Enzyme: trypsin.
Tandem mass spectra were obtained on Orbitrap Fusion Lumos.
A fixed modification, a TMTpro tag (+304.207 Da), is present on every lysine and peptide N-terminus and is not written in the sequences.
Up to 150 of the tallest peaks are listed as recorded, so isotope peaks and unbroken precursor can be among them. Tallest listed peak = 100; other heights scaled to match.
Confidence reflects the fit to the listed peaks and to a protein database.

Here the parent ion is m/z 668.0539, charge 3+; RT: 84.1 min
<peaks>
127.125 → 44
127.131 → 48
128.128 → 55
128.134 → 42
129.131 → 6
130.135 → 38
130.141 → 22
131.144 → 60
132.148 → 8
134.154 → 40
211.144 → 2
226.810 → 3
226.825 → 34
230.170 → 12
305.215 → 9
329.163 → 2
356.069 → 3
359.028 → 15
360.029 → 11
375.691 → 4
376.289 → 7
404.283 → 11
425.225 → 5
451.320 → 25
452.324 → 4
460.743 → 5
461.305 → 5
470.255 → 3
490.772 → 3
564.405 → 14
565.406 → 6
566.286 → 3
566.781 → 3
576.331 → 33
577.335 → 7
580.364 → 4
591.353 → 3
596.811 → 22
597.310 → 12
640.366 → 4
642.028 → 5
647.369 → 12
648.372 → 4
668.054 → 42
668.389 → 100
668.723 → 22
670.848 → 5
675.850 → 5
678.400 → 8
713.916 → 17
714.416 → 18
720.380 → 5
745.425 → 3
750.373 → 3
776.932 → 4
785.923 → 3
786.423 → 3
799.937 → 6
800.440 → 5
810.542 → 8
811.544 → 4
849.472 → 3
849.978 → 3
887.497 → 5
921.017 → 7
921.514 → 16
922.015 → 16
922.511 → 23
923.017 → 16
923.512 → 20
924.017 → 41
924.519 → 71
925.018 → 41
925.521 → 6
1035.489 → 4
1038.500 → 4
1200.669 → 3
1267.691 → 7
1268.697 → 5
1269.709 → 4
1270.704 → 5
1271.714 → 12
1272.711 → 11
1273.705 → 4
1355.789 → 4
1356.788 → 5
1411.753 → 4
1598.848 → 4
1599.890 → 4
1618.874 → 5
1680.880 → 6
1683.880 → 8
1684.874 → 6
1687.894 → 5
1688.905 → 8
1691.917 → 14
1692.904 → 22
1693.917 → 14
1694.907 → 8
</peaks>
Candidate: VGDAPITPDFVLK with a sodium ion in place of a proton (+21.982 Da); the site is not settled - 0.90
Precursor neutral mass: 2001.140 Da
Assigned peaks: 451.320 y1; 564.405 y2; 810.542 y4; 1355.789 y9; 678.400 y9++; 713.916 y10++; 799.937 y12++; 404.283 b1; 461.305 b2; 576.331 b3; 647.369 b4; 376.289 a1; 668.054 precursor+++; 305.215 whole tag; 127.125 reporter ion; 127.131 reporter ion; 128.128 reporter ion; 128.134 reporter ion; 129.131 reporter ion; 130.135 reporter ion; 130.141 reporter ion; 131.144 reporter ion; 132.148 reporter ion; 134.154 reporter ion; 452.324 y1 M+1; 565.406 y2 M+1; 577.335 b3 M+1; 648.372 b4 M+1; 668.389 precursor+++ M+1; 668.723 precursor+++ M+2; 714.416 y10++ M+1; 800.440 y12++ M+1; 811.544 y4 M+1; 1356.788 y9 M+1